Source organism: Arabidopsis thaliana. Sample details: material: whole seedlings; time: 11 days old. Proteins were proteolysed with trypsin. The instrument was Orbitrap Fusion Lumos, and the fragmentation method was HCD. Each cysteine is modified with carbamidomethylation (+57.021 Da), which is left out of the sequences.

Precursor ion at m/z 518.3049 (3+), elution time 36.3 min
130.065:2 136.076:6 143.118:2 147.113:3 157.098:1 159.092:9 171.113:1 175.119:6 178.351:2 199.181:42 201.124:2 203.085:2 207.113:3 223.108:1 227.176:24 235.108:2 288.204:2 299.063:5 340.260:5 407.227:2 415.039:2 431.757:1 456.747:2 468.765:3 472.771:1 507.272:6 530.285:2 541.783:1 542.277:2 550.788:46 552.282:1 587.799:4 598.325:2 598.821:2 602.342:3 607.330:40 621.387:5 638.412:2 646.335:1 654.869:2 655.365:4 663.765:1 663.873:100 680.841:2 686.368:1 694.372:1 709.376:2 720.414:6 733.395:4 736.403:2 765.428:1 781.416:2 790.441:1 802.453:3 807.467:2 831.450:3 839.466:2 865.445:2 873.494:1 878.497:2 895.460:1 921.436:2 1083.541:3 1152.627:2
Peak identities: 175.119 y1; 638.412 y5; 456.747 y7++; 507.272 y8++; 550.788 y9++; 607.330 y10++; 663.873 y11++; 720.414 y12++; 227.176 b2; 340.260 b3; 621.387 y5-NH3; 781.416 y6-NH3; 895.460 y7-NH3; 1083.541 y9-NH3; 541.783 y9-H2O++; 542.277 y9-NH3++; 598.325 y10-H2O++; 598.821 y10-NH3++; 654.869 y11-H2O++; 655.365 y11-NH3++; 199.181 a2; 201.124 int(IS)
Match: LILISTNCPPLRR
Estimated confidence: 99%
Calculated monoisotopic mass: 1551.8919 Da | Precursor mass error: +0.6 ppm | Share of listed intensity explained: 76% | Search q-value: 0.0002 | Observed mass: 1551.893 Da